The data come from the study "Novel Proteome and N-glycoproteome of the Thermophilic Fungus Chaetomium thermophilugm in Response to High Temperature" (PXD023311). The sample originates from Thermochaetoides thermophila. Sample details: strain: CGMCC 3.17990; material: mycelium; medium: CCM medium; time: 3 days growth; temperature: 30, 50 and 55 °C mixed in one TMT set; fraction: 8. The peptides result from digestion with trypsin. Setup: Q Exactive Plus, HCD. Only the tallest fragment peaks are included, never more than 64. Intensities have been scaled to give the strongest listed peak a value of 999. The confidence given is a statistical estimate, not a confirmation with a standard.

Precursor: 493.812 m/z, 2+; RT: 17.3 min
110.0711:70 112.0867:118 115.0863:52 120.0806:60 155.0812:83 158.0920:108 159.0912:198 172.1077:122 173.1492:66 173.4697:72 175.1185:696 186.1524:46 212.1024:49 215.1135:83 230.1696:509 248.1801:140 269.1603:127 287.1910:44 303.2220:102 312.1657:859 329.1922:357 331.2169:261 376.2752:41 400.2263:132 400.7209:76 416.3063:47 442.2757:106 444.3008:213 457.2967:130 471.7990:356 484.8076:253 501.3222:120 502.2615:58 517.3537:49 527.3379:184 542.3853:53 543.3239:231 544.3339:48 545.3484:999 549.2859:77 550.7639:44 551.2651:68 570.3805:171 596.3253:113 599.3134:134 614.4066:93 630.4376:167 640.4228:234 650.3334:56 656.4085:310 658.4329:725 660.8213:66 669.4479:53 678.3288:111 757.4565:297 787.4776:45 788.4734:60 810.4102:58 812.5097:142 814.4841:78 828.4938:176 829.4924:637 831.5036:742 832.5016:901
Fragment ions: y1 = 175.1185 | y3 = 329.1922 | y4 = 442.2757 | y5 = 543.3239 | y6 = 656.4085 | b1 = 331.2169 | b2 = 444.3008 | b3 = 545.3484 | b4 = 658.4329 | b6 = 812.5097 | y1-NH3 = 158.0920 | y2-NH3 = 215.1135 | y3-NH3 = 312.1657 | b3-H2O = 527.3379 | b4-H2O = 640.4228 | a1 = 303.2220 | a2 = 416.3063 | a3 = 517.3537 | a4 = 630.4376 | precursor-H2O++ = 484.8076 | int PG = 155.0812 | imm(R-NH3) = 112.0867 | cleaved tag = 230.1696
Match: [TMT6plex]-TLTIPGR
Probability: 99%
PTMs: a TMT 6/10/11-plex tag on the N-terminus
Chemical formula: C41[13C]4H80N11[15N]O12
Monoisotopic mass: 985.6123 Da
Matched intensity: 53%
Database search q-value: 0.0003
Protein match: Putative SCP160 protein (CTHT_0044100, G0S906)
Organism: Chaetomium thermophilum
Neutral mass: 985.609 Da
Likely interfering peptide: [TMT6plex]-AVGIVPNPPETR (3+), giving b3 = 457.2967 | y4 = 502.2615 | b4 = 570.3805 | y5 = 599.3134 | b5 = 669.4479 | y7 = 810.4102